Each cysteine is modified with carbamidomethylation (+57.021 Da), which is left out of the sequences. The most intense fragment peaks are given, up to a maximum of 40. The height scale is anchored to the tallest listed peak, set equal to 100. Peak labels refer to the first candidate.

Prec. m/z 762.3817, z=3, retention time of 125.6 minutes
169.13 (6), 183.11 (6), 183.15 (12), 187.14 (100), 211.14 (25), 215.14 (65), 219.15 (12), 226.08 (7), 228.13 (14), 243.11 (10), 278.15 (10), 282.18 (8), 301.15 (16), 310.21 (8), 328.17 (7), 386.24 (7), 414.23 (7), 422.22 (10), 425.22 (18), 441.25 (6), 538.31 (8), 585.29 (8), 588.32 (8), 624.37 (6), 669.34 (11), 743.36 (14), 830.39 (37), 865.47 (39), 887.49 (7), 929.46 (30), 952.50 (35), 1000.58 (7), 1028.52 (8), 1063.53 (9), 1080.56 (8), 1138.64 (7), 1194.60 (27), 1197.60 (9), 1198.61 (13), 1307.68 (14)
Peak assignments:
b3+: 301.15
int. PLV: 310.21
a4+: 386.24
b4+: 414.23
y4+: 422.22
y5+: 585.29
b6+: 624.37
y7+: 743.36
y8+: 830.39
y9+: 929.46
y10+: 1028.52
Interpretation: VSNLPLVSSACEVVSSAYSSTK [very likely]
PTMs: only the fixed ones
Elemental formula: C97H161N25O36S
Calculated monoisotopic mass: 2284.1257 Da
Precursor mass error: -1.1 ppm
Explained intensity: 23%
Bond coverage: 9 of 21
Organism: Dicentrarchus labrax
Observed mass: 2284.123 Da
Order taken from the database: V1-N3, P5-L6, V7-E12, S16-A17, S19-K22

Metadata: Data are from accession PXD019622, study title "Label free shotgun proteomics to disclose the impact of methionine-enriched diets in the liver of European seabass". Origin (species): Dicentrarchus labrax. Sample conditions: material: liver; time: 85 days of feeding. The protease here was trypsin. Mass spectrometer used: Q Exactive.